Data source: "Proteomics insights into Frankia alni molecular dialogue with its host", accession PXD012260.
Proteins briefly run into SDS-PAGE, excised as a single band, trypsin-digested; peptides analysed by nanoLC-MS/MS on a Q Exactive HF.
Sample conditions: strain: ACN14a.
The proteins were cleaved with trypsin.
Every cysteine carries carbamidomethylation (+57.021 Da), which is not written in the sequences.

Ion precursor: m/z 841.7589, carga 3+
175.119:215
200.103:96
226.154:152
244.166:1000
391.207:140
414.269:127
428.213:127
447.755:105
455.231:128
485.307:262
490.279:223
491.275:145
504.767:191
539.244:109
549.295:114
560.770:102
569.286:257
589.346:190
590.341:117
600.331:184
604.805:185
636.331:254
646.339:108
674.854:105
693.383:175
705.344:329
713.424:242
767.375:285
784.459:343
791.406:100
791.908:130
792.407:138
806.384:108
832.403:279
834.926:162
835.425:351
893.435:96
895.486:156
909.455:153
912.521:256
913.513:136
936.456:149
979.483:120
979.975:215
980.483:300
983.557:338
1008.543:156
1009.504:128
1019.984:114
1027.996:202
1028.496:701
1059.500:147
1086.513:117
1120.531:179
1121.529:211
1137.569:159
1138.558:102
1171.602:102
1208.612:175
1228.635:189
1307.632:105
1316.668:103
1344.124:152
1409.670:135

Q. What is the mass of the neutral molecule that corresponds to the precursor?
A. The calculation (m/z − 1.00728) × 3 returns 2522.255 Da.

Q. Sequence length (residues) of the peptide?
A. It has 25 residues.

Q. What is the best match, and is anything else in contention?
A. KAWGHISEVEASGGMAQAIDAGIPK (prob. 99%)

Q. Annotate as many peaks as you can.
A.
- y2, 244.166
- y8, 784.459
- y10, 983.557
- b14++, 705.344
- y5, 485.307
- b10++, 569.286
- y9, 912.521
- y7, 713.424
- b10-NH3 M+1, 1121.529
- b9++, 504.767
- y13, 1228.635
- b11++, 604.805
- y6, 600.331
- b10-NH3, 1120.531
- b6, 693.383
- b11, 1208.612
- b10, 1137.569
- b9, 1008.543
- y9-NH3, 895.486
- b8, 909.455
- y2-H2O, 226.154
- b14, 1409.670
- b8++, 455.231
- y4, 414.269
- int. QAID, 428.213
- b20++, 1019.984
- y11-NH3++, 549.295
- b16++, 806.384
- y9-H2O++, 447.755
- y12, 1171.602
- b10-NH3++, 560.770
- int. AQ, 200.103

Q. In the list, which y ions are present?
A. y2, y4, y5, y6, y7, y8, y9, y10, y12 and y13.

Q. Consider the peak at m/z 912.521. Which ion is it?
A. The annotation at m/z 912.521 is y9, which stands for the last 9 residues (QAIDAGIPK), charge 1+.